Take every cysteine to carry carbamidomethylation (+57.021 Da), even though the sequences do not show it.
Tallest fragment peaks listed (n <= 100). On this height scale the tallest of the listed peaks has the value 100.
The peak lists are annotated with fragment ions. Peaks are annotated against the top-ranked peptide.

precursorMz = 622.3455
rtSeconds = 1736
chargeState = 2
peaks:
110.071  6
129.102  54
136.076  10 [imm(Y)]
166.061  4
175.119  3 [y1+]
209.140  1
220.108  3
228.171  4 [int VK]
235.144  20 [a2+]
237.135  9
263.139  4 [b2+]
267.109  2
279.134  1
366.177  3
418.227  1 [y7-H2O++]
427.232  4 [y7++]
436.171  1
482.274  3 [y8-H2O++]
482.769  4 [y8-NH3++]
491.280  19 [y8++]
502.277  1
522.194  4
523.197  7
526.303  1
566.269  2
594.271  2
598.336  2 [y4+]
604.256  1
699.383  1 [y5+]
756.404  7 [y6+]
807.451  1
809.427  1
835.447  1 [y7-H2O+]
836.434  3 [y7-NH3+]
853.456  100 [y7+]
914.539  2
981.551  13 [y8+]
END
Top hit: YVKPGTFYLR, probability 0.99
Molecular formula: C61H90N14O14
Monoisotopic mass: 1242.6761 Da
Explained intensity: 65%
Bond coverage: 6 of 9
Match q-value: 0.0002
Peptide ends: one end was not made by the enzyme
Residues the ladder does not order: Y1-V2, F7-L9

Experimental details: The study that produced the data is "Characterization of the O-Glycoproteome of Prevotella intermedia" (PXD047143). Sample: Prevotella intermedia ATCC 25611 = DSM 20706. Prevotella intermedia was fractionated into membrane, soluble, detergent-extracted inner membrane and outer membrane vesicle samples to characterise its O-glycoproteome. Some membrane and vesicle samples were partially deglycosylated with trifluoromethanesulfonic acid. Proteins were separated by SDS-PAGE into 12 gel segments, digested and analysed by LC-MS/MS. Sample details: strain: ATCC 25611. The peptides result from digestion with trypsin. Tandem mass spectra were obtained on Orbitrap Fusion Lumos.